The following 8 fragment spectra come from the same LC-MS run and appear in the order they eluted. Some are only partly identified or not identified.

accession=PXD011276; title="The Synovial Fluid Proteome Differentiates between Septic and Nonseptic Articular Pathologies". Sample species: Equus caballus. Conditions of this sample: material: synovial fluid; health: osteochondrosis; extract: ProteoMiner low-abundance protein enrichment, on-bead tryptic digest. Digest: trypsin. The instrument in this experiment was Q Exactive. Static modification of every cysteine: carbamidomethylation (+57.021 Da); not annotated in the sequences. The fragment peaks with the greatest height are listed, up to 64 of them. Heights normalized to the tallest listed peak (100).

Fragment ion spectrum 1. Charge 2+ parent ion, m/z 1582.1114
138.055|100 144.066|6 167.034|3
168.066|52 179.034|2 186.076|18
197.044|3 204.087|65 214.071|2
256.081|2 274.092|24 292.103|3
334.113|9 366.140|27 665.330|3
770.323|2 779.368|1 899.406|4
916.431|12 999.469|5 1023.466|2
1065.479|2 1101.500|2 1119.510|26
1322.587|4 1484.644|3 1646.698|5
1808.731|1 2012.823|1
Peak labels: 665.330: y6 | 779.368: y7 | 770.323: b7 | 138.055: HexNAc fragment | 144.066: HexNAc fragment | 168.066: HexNAc-2H2O | 186.076: HexNAc-H2O | 204.087: HexNAc | 274.092: NeuAc-H2O | 292.103: NeuAc | 366.140: HexHexNAc | 916.431: Y0 | 1119.510: Y1 | 1322.587: Y2 | 1484.644: Y3 | 1646.698: Y4 | 1808.731: Y5
Plausible peptides: {"HN(+2245.80)STGCLK at M+1": "very likely"}
Neutral mass: 3162.208 Da (M+1 peak)

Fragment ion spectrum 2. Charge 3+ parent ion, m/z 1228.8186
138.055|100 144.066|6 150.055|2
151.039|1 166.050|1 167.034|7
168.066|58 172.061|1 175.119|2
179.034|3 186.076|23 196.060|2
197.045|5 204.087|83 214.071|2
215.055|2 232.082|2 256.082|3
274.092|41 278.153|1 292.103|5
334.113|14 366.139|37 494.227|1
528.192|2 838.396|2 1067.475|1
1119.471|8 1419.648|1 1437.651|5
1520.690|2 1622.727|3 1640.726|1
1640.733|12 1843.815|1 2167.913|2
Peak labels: 278.153: y2 | 494.227: y4 | 838.396: y7 | 1067.475: y9 | 138.055: HexNAc fragment | 144.066: HexNAc fragment | 168.066: HexNAc-2H2O | 186.076: HexNAc-H2O | 204.087: HexNAc | 274.092: NeuAc-H2O | 292.103: NeuAc | 366.139: HexHexNAc | 528.192: Hex2HexNAc | 1437.651: Y0 | 1640.733: Y1 | 1843.815: Y2 | 2167.913: Y4
Plausible peptides: {"EGALN(+2245.80)DTKDSEMK at M+1": "very likely"}
Neutral mass: 3683.434 Da (M+1 peak)

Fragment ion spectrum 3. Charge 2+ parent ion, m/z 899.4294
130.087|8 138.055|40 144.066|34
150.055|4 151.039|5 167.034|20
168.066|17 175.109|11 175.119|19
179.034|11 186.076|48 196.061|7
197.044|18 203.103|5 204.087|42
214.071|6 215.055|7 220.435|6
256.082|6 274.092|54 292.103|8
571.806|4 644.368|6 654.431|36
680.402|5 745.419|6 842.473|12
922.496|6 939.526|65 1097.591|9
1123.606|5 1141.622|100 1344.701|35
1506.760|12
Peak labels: 175.119: y1 | 644.368: y6 | 745.419: y7 | 842.473: y8 | 939.526: y9 | 203.103: b2 | 922.496: y9-NH3 | 175.109: a2 | 138.055: HexNAc fragment | 144.066: HexNAc fragment | 168.066: HexNAc-2H2O | 186.076: HexNAc-H2O | 204.087: HexNAc | 274.092: NeuAc-H2O | 292.103: NeuAc | 1141.622: Y0 | 1344.701: Y1
Plausible peptides: {"TTPPTTATPVR plus O-linked sugar of composition HexNAc1Hex1NeuAc1 (+656.228 Da), site not determined": "very likely"}
Neutral mass: 1796.844 Da

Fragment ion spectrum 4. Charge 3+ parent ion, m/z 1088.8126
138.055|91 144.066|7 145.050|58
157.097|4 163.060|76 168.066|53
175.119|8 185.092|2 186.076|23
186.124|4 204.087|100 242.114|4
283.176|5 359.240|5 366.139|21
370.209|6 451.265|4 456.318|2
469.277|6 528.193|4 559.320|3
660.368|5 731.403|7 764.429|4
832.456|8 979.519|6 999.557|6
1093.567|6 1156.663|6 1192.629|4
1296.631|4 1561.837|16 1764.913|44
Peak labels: 175.119: y1 | 359.240: y3 | 559.320: y5 | 660.368: y6 | 731.403: y7 | 832.456: y8 | 979.519: y9 | 1093.567: y10 | 1192.629: y11 | 185.092: b2 | 242.114: b3 | 370.209: b4 | 469.277: b5 | 451.265: b5-H2O | 157.097: a2 | 138.055: HexNAc fragment | 144.066: HexNAc fragment | 168.066: HexNAc-2H2O | 186.076: HexNAc-H2O | 204.087: HexNAc | 366.139: HexHexNAc | 528.193: Hex2HexNAc | 1561.837: Y0 | 1764.913: Y1 | 186.124: GK internal | 283.176: PGK internal
Plausible peptides: {"SPGKVN(+1702.58)FTATAEALR": "very likely"}
Precursor error: +2.6 ppm
Neutral mass: 3263.416 Da

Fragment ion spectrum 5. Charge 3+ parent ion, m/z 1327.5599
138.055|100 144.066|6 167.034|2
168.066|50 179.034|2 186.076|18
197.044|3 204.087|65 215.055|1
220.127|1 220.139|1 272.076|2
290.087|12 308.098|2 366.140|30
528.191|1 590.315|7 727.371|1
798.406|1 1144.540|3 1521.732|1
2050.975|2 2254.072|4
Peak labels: 590.315: y6 | 727.371: y7 | 798.406: y8 | 1144.540: y11 | 1521.732: y14 | 138.055: HexNAc fragment | 144.066: HexNAc fragment | 168.066: HexNAc-2H2O | 186.076: HexNAc-H2O | 204.087: HexNAc | 290.087: NeuGc-H2O | 308.098: NeuGc | 366.140: HexHexNAc | 528.191: Hex2HexNAc | 2050.975: Y0 | 2254.072: Y1
Plausible peptides: {"SSLN(+1929.67)QTYICSVAHPASSTK": "very likely"}
Precursor error: +1.8 ppm
Neutral mass: 3979.658 Da

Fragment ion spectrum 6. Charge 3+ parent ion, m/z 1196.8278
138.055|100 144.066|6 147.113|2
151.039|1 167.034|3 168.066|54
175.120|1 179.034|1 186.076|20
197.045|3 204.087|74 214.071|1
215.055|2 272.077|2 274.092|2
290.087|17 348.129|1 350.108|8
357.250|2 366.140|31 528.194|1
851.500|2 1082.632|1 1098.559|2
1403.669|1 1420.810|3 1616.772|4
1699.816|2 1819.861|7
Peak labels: 147.113: y1 | 357.250: y3 | 851.500: y8 | 1098.559: y10 | 1403.669: y13 | 138.055: HexNAc fragment | 144.066: HexNAc fragment | 168.066: HexNAc-2H2O | 186.076: HexNAc-H2O | 204.087: HexNAc | 366.140: HexHexNAc | 528.194: Hex2HexNAc | 1616.772: Y0 | 1819.861: Y1
Plausible peptides: {"NVSSMCSPNSPVPIK, glycosylated (about 1972 Da of glycan, composition uncertain)": "very likely"}
Neutral mass: 3587.462 Da

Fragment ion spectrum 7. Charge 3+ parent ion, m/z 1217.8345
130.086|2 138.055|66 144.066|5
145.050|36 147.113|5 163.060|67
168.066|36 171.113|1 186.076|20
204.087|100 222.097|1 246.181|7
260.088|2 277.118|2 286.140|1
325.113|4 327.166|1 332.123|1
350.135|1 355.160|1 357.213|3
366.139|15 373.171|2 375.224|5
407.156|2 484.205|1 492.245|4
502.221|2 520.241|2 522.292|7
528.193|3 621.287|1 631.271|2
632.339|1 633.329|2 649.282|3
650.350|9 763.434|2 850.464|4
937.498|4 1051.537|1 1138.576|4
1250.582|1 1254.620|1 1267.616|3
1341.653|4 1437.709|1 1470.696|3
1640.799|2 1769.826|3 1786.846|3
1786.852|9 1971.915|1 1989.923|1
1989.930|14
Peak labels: 147.113: y1 | 246.181: y2 | 375.224: y3 | 522.292: y4 | 650.350: y5 | 763.434: y6 | 850.464: y7 | 937.498: y8 | 1051.537: y9 | 1138.576: y10 | 1267.616: y11 | 1437.709: y13 | 350.135: b3 | 407.156: b4 | 520.241: b5 | 649.282: b6 | 130.086: y1-NH3 | 357.213: y3-H2O | 632.339: y5-H2O | 633.329: y5-NH3 | 1250.582: y11-NH3 | 332.123: b3-H2O | 631.271: b6-H2O | 492.245: a5 | 621.287: a6 | 138.055: HexNAc fragment | 144.066: HexNAc fragment | 168.066: HexNAc-2H2O | 186.076: HexNAc-H2O | 204.087: HexNAc | 366.139: HexHexNAc | 528.193: Hex2HexNAc | 1786.852: Y0 | 1989.930: Y1 | 171.113: GL internal | 260.088: SDG internal | 277.118: FE internal | 286.140: DGL internal | 373.171: SDGL internal
Plausible peptides: {"FSDGLESN(+1864.63)SSIQFEVK": "very likely"}
Precursor error: +1.5 ppm
Neutral mass: 3650.482 Da

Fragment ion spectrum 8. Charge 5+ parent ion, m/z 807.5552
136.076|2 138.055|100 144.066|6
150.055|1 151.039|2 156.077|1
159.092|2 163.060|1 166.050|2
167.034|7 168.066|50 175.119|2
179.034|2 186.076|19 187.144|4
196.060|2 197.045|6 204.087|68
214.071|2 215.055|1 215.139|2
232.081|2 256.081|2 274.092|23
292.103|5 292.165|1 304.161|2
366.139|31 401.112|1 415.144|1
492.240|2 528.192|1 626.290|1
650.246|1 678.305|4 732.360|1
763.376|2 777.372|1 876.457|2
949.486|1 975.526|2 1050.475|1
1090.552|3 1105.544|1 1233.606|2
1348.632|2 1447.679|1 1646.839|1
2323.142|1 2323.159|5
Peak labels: nothing assigned
Plausible peptides: no peptide assigned
Neutral mass: 4032.740 Da